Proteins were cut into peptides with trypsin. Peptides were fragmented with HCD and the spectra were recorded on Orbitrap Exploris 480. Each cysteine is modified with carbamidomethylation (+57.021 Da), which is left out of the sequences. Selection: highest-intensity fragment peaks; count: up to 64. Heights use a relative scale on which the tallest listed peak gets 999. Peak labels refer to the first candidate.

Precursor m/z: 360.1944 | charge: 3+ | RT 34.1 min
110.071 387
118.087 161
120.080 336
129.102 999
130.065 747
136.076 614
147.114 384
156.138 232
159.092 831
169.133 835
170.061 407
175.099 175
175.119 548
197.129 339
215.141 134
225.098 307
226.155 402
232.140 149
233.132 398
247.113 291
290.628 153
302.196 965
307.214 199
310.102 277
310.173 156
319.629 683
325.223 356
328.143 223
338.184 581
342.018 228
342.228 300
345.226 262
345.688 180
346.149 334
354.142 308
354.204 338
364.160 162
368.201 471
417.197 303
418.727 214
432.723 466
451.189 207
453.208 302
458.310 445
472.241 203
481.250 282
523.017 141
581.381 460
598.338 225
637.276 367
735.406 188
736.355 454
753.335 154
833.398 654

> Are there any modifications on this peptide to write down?
Negative.

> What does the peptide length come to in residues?
Number of residues: 9.

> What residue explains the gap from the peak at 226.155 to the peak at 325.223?
A difference of 99.068 is observed; it matches valine (V), residue mass 99.068.

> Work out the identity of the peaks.
imm. W = 159.092, b6^2 = 368.201, b7^2 = 432.723, b2 = 226.155, imm. H = 110.071, b3 = 325.223, y2-H2O = 197.129, int(HEP-H2O) = 346.149, int(SHE) = 354.142, b5 = 598.338, b8-H2O^2 = 472.241, b3-H2O = 307.214, int(HEP) = 364.160, y1 = 118.087, y2 = 215.141

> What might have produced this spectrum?
KPVWSHEPV
Estimated probability: 99%

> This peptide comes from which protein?
Enoyl-CoA hydratase domain-containing protein 3, mitochondrial (ECHDC3, Q96DC8), residues 295 to 303.